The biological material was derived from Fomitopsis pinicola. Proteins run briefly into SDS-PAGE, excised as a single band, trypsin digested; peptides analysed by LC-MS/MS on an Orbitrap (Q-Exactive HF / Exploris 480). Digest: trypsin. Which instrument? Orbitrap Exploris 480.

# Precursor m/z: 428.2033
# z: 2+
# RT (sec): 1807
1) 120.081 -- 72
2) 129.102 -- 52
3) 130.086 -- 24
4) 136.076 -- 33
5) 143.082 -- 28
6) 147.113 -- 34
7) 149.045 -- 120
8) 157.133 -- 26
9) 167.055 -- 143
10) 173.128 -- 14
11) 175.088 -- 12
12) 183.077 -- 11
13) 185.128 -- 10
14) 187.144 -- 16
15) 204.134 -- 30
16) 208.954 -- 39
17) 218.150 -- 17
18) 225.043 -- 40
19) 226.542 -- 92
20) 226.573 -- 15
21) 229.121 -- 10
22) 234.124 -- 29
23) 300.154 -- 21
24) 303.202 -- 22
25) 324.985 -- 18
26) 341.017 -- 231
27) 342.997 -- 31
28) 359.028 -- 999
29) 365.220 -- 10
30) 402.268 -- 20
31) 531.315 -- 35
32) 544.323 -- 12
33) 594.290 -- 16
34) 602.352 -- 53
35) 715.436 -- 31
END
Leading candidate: NFNDFAK
Reliability: very likely, 90%
Formula: C39H54N10O12
Intensity explained: 11%
Backbone bonds with an ion: 4 of 6
Source protein: Acid phosphatase (FOMPIDRAFT_1170659, S8DQ23)
Observed mass: 854.392 Da
Annotation:
ion	m/z
y(1)	147.11
y(2)	218.15
y(3)	365.22
y(5)	594.29
y(1)-H2O	129.10
y(1)-NH3	130.09
a(2)	234.12
imm(F)	120.08